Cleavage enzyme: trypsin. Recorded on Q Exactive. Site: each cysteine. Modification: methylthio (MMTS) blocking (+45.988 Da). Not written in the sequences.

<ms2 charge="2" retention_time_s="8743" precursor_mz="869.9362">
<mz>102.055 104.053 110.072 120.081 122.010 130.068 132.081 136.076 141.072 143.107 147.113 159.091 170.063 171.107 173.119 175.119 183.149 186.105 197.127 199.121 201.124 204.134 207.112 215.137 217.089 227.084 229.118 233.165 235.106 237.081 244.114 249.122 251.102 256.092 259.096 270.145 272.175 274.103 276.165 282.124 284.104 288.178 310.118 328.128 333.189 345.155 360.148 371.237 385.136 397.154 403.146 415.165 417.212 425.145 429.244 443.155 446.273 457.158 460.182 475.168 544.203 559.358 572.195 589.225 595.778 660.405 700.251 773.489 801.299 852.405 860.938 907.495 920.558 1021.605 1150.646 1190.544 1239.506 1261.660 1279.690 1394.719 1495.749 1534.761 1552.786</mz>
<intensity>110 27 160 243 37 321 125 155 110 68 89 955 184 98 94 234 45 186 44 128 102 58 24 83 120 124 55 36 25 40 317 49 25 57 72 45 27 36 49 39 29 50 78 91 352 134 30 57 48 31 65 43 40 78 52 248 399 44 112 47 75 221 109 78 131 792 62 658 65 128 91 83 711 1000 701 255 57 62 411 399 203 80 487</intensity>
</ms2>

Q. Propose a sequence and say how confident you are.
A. WGTDEETFITILGTR 0.99

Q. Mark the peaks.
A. {"imm(E)": 102.055, "imm(F)": 120.081, "imm(W)": 159.091, "y1": 175.119, "int(TF)": 249.122, "int(GTD-H2O)": 256.092, "int(GTD)": 274.103, "y2": 276.165, "y3": 333.189, "b3": 345.155, "int(GTDE)": 403.146, "y4-NH3": 429.244, "y4": 446.273, "b4": 460.182, "int(TDEE)": 475.168, "y5": 559.358, "b5": 589.225, "y6": 660.405, "y7": 773.489, "b7-H2O": 801.299, "precursor-H2O++": 860.938, "y8": 920.558, "y9": 1021.605, "y10": 1150.646, "y11": 1279.690, "y12": 1394.719, "y14": 1552.786}

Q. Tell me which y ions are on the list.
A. y1, y2, y3, y4, y5, y6, y7, y8, y9, y10, y11, y12 and y14.

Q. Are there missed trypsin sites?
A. None.

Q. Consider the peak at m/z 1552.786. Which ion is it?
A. You are looking at y14 at m/z 1552.786, which corresponds to the last 14 residues (GTDEETFITILGTR), charge 1+.